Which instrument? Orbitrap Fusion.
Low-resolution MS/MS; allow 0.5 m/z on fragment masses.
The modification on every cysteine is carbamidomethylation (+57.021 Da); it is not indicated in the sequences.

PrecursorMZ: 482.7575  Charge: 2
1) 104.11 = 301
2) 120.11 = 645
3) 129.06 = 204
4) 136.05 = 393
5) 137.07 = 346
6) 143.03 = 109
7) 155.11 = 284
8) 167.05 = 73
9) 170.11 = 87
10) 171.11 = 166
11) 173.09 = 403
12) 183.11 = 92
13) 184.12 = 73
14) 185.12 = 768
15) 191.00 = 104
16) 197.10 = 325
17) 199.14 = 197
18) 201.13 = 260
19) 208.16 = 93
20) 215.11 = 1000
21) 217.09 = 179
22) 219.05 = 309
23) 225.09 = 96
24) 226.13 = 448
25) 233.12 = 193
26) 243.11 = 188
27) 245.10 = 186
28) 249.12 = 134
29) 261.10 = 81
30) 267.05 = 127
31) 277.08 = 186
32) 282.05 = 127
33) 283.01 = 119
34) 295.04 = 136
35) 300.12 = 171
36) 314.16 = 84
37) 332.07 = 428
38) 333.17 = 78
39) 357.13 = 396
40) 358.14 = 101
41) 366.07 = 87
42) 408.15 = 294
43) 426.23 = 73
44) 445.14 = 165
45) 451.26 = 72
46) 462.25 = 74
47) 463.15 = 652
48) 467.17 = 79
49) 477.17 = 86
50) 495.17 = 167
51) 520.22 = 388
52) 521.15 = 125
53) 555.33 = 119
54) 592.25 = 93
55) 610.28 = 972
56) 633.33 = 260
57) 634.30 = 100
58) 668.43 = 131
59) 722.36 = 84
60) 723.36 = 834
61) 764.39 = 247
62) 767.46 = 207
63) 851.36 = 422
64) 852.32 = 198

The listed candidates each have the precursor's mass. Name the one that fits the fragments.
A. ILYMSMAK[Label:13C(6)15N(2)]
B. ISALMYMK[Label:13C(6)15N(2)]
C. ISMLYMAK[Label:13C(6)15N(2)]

The answer is C. b and y ions matched to peaks: 6 for A, 5 for B and 12 for C.

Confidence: secure
Ions assigned:
| m/z | ion |
|---|---|
| 104.11 | imm(M) |
| 136.05 | imm(Y) |
| 155.11 | y1 |
| 173.09 | a2 |
| 183.11 | b2-18 |
| 201.13 | b2 |
| 208.16 | y2-18 |
| 226.13 | y2 |
| 314.16 | b3-18 |
| 332.07 | b3 |
| 357.13 | y3 |
| 358.14 | y3 13C |
| 426.23 | y7^2 |
| 445.14 | b4 |
| 520.22 | y4 |
| 521.15 | y4 13C |
| 633.33 | y5 |
| 634.30 | y5 13C |
| 764.39 | y6 |
| 851.36 | y7 |
| 852.32 | y7 13C |